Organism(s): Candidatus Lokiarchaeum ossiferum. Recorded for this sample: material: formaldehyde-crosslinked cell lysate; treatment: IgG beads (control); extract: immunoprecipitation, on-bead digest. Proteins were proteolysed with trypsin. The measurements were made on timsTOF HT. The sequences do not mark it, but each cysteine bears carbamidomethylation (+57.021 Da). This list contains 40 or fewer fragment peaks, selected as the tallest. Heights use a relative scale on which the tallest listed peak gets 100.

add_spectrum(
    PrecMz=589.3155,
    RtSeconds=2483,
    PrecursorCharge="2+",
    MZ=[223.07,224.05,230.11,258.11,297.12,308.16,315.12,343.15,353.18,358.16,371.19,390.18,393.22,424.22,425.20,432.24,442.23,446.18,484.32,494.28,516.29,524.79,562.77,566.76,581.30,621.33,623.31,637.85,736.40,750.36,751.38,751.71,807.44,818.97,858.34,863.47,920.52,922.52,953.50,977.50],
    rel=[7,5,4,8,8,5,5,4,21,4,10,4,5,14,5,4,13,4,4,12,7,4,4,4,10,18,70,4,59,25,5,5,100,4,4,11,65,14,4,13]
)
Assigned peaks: 393.22 (y3) | 494.28 (y4) | 623.31 (y5) | 736.40 (y6) | 807.44 (y7) | 920.52 (y8) | 524.79 (y9^2) | 258.11 (b2) | 371.19 (b3) | 442.23 (b4) | 353.18 (b3-H2O) | 424.22 (b4-H2O) | 425.20 (b4-NH3) | 230.11 (a2)
Peptide call: EQIAIETFAR
Estimated confidence: firm, 99%
Modifications: none; Theoretical neutral mass: 1176.6139 Da; Error: +2.2 ppm; Bonds covered: 7 of 9; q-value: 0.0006; Protein: Thermosome subunit alpha (NEF87_004053, A0ABY6HW68); Protein positions: 430-439